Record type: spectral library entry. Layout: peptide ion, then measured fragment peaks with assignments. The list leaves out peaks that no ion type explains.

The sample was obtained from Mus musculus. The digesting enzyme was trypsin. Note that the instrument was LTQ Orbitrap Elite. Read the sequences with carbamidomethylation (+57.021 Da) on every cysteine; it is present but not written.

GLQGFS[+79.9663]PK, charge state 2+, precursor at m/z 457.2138
120.081 (28) [imm F]
129.103 (15) [y1-H2O]
143.118 (100) [a2]
171.113 (17) [b2]
244.166 (71) [y2]
363.155 (16) [y6-H2O++]
411.165 (17) [y3]
460.256 (17) [y4-H3PO4]
517.277 (36) [y5-H3PO4]
615.253 (25) [y5]
726.287 (22) [y6-NH3]
Probability correct: 99%